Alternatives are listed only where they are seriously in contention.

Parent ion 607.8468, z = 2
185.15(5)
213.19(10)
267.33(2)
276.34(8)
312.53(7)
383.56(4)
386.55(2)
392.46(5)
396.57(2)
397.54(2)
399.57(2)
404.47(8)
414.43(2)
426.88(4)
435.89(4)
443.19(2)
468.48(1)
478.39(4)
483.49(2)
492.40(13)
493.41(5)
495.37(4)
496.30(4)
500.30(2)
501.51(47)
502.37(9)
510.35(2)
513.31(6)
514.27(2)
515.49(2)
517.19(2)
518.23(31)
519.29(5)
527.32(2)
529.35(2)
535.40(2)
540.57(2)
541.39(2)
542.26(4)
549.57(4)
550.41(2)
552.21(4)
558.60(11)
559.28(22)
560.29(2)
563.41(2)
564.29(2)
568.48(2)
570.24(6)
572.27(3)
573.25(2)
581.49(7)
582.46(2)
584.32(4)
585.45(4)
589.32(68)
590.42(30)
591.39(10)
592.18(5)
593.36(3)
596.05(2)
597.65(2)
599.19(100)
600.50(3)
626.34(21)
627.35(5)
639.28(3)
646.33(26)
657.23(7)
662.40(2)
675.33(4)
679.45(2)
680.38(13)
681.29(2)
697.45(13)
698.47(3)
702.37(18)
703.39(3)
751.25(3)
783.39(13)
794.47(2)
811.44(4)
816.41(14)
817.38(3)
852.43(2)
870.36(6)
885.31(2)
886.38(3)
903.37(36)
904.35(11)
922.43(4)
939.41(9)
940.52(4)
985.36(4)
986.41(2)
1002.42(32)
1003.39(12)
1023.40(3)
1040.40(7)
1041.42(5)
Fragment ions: [(185.15, "a2"), (213.19, "b2"), (276.34, "y2"), (495.37, "b5-18"), (496.30, "b5-17"), (501.51, "y9^2"), (513.31, "b5"), (514.27, "b5 iso1"), (518.23, "y4"), (519.29, "y4 iso1"), (558.60, "y10^2"), (572.27, "y5-17"), (573.25, "y5-17 iso1"), (589.32, "y5"), (590.42, "y5 iso1"), (599.19, "precursor-18^2"), (626.34, "b6"), (627.35, "b6 iso1"), (680.38, "b7-17"), (681.29, "b7-17 iso1"), (697.45, "b7"), (698.47, "b7 iso1"), (702.37, "y6"), (703.39, "y6 iso1"), (794.47, "b8-17"), (811.44, "b8"), (816.41, "y7"), (817.38, "y7 iso1"), (886.38, "y8-17"), (903.37, "y8"), (904.35, "y8 iso1"), (922.43, "b9-17"), (939.41, "b9"), (940.52, "b9 iso1"), (1002.42, "y9"), (1003.39, "y9 iso1")]
Top candidate: VIVSNIANQTR
Conf.: 0.99
Could also be: none
Mods: none | Elemental formula: C51H91N17O17 | Precursor error: +1.0 ppm | Order not shown by the fragments: T10-R11

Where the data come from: Sample species: Bemisia tabaci. Digest: trypsin. Measured on LTQ Orbitrap Velos. Expect fragment mass errors of up to 0.5 m/z.